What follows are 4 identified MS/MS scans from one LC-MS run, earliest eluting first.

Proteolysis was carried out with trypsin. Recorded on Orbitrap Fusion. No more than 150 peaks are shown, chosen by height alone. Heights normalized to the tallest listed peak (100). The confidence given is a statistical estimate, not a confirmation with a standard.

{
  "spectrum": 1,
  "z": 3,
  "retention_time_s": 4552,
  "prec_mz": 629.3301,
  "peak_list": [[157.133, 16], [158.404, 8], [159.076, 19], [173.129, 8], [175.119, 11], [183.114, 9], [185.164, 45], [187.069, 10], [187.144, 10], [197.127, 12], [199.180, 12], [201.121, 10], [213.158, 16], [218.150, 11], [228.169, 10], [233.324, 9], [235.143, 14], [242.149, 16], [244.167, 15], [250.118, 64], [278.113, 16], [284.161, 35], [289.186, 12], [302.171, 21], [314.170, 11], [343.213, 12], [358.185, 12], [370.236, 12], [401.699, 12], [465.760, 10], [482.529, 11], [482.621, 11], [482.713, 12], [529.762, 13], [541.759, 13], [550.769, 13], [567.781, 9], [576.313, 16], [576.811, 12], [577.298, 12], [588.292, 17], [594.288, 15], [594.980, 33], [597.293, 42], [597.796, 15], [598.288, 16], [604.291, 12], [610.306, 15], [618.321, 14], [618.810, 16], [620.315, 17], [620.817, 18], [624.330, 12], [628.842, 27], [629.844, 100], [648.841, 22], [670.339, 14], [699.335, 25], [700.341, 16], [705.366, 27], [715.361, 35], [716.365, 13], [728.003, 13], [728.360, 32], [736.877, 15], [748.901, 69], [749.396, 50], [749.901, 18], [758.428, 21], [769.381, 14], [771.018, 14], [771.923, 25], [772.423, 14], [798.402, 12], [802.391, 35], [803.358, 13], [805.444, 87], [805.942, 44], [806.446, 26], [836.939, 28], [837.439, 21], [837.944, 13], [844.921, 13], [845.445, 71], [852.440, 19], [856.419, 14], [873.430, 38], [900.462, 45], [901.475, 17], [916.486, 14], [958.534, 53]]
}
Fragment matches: y7 (715.361), y7²⁺ (358.185), y8 +S (802.391), y8²⁺ (401.699), y9 +A (873.430), b2 +VI (213.158), b8 (900.462), b11-H2O²⁺ (577.298), a2 (185.164), y7 M+1 (716.365)
Candidate: VIVKEDSEIASPDDLAGK
Probability correct: 90%
Close rivals: none in contention

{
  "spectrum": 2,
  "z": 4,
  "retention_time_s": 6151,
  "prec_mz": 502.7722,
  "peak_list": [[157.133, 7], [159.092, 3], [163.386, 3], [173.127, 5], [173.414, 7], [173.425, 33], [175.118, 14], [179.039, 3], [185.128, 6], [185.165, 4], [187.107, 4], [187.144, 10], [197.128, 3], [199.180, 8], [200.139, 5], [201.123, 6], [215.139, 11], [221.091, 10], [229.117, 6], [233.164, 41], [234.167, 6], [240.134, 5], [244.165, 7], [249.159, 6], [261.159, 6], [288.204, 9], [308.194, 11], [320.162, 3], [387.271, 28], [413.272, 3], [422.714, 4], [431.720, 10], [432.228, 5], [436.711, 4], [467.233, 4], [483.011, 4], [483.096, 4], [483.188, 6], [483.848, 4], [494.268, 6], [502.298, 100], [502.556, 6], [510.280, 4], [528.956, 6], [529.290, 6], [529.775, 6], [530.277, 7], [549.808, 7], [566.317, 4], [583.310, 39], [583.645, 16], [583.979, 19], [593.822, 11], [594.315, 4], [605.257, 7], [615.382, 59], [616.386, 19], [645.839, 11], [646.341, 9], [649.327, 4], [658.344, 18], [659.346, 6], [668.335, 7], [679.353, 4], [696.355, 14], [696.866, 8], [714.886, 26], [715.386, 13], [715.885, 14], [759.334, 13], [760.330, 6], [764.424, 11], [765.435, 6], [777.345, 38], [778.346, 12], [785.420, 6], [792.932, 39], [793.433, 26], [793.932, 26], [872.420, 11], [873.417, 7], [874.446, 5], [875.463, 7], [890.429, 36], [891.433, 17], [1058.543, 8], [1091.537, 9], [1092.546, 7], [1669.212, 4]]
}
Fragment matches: y8 (1058.543), y8²⁺ (529.775), y9²⁺ +K (593.822), y10²⁺ +E (658.344), y11²⁺ +L (714.886), y12²⁺ +V (764.424), y13²⁺ +G (792.932), y13³⁺ (528.956), y14³⁺ +Y (583.310), b2 +FI (261.159), y2-H2O (200.139), y2-NH3 (201.123), a2 (233.164), YGV internal (320.162), a2 M+1 (234.167), y13³⁺ M+1 (529.290), y8²⁺ M+1 (530.277), y14³⁺ M+1 (583.645), y14³⁺ M+2 (583.979), y11²⁺ M+1 (715.386), y11²⁺ M+2 (715.885), y13²⁺ M+1 (793.433), y13²⁺ M+2 (793.932)
Candidate: FIYGVLEKPFRNYYAK
Probability correct: 90%
Close rivals: none in contention

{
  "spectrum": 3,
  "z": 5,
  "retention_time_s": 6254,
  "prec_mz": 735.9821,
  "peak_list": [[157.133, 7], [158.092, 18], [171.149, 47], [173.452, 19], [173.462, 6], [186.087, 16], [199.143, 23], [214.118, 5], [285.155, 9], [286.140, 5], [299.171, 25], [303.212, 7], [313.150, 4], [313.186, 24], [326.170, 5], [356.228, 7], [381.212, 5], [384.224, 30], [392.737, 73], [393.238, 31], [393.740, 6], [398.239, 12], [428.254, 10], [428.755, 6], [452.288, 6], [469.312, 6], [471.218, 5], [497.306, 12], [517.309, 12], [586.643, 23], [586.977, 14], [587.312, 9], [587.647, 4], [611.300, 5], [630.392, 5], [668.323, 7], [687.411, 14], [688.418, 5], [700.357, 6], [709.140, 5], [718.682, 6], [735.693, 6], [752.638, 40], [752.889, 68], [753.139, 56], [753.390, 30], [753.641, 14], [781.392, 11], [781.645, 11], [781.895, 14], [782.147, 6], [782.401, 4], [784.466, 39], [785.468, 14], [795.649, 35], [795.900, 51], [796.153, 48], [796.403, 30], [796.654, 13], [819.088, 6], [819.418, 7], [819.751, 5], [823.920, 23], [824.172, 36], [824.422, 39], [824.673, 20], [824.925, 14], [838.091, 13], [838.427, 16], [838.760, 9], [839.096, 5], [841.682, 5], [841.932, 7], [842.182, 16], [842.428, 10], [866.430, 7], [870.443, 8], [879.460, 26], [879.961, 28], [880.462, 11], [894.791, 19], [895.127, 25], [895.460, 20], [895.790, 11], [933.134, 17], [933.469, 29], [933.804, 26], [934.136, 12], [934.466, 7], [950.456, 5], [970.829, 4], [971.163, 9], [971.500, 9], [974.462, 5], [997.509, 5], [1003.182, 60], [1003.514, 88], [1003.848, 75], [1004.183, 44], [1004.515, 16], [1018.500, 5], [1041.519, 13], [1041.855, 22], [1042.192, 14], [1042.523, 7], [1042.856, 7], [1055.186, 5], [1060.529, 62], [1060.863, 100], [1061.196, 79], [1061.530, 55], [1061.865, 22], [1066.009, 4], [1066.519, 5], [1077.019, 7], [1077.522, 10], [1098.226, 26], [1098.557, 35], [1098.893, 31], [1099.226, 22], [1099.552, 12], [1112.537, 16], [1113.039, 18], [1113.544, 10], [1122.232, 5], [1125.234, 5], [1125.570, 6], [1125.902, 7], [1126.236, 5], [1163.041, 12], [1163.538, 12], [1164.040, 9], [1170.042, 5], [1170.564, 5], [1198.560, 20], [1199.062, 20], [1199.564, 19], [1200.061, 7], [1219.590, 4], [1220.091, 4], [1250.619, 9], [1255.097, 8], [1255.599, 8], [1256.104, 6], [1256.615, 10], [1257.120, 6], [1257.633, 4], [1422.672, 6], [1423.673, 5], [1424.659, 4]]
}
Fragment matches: y2 +RK (303.212), y4 +VD (517.309), y5 +I (630.392), y6 +G (687.411), y7 +P (784.466), y7²⁺ (392.737), y8²⁺ +A (428.254), y15²⁺ (879.460), y15³⁺ (586.643), y18²⁺ +EED (1066.009), y21³⁺ +PVK (819.088), y22³⁺ +G (838.091), y24³⁺ +GL (894.791), y25³⁺ +D (933.134), y26³⁺ +I (970.829), y27³⁺ +P (1003.182), y29³⁺ +GD (1060.529), y30³⁺ +L (1098.226), b2 +VV (199.143), b3 +N (313.186), b4 +A (384.224), b5 +L (497.306), b20²⁺ (1041.519), b32³⁺ (1125.234), a2 (171.149), a4 (356.228), a5 (469.312), NA-CO internal (158.092), NA internal (186.087), VN internal (214.118), VNA internal (285.155), LGD internal (286.140), NAL internal (299.171), DPI internal (326.170), VNAL internal (398.239), y7²⁺ M+1 (393.238), y7²⁺ M+2 (393.740), y8²⁺ M+1 (428.755), y15³⁺ M+1 (586.977), y15³⁺ M+2 (587.312), y15³⁺ M+3 (587.647), y6 M+1 (688.418), y7 M+1 (785.468), y21³⁺ M+1 (819.418), y21³⁺ M+2 (819.751), y22³⁺ M+1 (838.427), y22³⁺ M+2 (838.760), y22³⁺ M+3 (839.096), y15²⁺ M+1 (879.961), y15²⁺ M+2 (880.462), y24³⁺ M+1 (895.127), y24³⁺ M+2 (895.460), y24³⁺ M+3 (895.790), y25³⁺ M+1 (933.469), y25³⁺ M+2 (933.804), y25³⁺ M+3 (934.136), y26³⁺ M+1 (971.163), y26³⁺ M+2 (971.500), y27³⁺ M+1 (1003.514), y27³⁺ M+2 (1003.848), y27³⁺ M+3 (1004.183), y29³⁺ M+1 (1060.863), y29³⁺ M+2 (1061.196), y29³⁺ M+3 (1061.530), y18²⁺ M+1 (1066.519), y30³⁺ M+1 (1098.557), y30³⁺ M+2 (1098.893), y30³⁺ M+3 (1099.226), b32³⁺ M+1 (1125.570), b32³⁺ M+2 (1125.902), b32³⁺ M+3 (1126.236)
Candidate: VVNALGDPIDGLGPVKEEDYRPVEEEAPGIVDRK
Probability correct: 99%
Close rivals: none in contention

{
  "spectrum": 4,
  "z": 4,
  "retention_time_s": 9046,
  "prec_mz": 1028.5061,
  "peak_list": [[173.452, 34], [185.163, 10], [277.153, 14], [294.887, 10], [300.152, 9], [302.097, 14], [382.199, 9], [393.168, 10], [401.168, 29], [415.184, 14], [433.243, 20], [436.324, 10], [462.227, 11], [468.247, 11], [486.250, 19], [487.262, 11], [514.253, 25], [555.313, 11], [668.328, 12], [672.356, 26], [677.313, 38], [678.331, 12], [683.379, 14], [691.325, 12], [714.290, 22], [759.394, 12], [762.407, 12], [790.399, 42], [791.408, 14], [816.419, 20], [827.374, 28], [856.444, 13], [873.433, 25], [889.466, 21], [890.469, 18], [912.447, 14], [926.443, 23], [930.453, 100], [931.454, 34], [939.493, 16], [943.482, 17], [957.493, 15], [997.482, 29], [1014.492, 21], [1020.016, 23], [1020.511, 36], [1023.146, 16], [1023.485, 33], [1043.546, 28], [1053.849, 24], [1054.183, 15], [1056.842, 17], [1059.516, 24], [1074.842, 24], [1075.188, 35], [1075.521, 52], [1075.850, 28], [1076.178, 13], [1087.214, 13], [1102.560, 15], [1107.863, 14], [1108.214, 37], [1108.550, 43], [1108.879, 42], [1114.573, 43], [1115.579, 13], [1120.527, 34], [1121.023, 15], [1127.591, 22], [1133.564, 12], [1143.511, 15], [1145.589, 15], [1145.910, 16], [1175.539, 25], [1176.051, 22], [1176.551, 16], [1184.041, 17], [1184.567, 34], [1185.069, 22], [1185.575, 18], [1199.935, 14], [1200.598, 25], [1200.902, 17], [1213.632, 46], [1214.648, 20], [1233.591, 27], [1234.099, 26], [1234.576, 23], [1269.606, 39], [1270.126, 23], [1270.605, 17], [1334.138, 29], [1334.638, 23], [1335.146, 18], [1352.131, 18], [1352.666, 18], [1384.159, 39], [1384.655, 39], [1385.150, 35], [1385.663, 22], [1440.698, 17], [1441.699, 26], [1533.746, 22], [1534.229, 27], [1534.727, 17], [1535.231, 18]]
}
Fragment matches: y4 (433.243), y6 +HI (683.379), y8 +ND (912.447), y9 +F (1059.516), y21²⁺ (1184.041), y22²⁺ +V (1233.591), y25²⁺ +TEA (1384.159), y26²⁺ +L (1440.698), y28²⁺ +DA (1533.746), y30³⁺ +GV (1074.842), y31³⁺ +V (1107.863), y32³⁺ +I (1145.589), y33³⁺ +Y (1199.935), b4 (401.168), b5 +I (514.253), b6 +Y (677.313), b7 +I (790.399), b8 +V (889.466), y21-NH3²⁺ (1175.539), b12-H2O (1213.632), a7 (762.407), GED internal (302.097), GEDI internal (415.184), b7 M+1 (791.408), b8 M+1 (890.469), y21-NH3²⁺ M+1 (1176.051), y21-NH3²⁺ M+2 (1176.551), y22²⁺ M+1 (1234.099), y25²⁺ M+1 (1384.655), y25²⁺ M+2 (1385.150), y25²⁺ M+3 (1385.663)
Candidate: VGEDIYIVGVDALTEAVQNVM(ox)EGKM(ox)TGTVFNDHISQAK
Probability correct: 90%
Close rivals: none in contention